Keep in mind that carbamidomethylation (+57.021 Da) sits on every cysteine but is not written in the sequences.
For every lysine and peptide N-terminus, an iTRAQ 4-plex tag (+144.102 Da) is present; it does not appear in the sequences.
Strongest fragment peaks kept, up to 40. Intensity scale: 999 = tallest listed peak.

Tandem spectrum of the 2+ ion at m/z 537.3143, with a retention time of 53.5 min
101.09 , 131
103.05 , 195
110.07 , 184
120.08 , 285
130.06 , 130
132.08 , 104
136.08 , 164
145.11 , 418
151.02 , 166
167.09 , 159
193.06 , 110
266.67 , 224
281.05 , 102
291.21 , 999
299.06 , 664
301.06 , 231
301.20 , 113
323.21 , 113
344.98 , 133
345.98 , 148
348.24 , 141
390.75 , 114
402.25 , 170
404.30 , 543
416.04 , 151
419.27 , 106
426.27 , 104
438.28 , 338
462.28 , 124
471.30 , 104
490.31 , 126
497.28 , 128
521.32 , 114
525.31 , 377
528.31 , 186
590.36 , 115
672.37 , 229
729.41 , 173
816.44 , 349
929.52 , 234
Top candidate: LSGFSFK - confident
Modifications: only the fixed ones; Chemical formula: C46[13C]6H80N10[15N]2O12; Precursor error: -1.9 ppm; Share of listed intensity explained: 38%; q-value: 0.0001; Protein match: Myristoylated alanine-rich C-kinase substrate (MARCKS, P29966); Taxon: Homo sapiens; Neutral mass: 1072.614 Da
Marked peaks:
mz,ion
120.08,imm. F
145.11,whole tag
291.21,y1
402.25,b3
438.28,y2
525.31,y3
528.31,parent-18^2
729.41,y5
816.44,y6

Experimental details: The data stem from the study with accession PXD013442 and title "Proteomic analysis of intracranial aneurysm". Sample origin: Homo sapiens. Experimental condition: material: brain vessel tissue; groups in itraq mix: control and three intracranial aneurysm subgroups (pooled). Digestion: trypsin. Fragmentation was carried out by HCD, with LTQ Orbitrap as the instrument.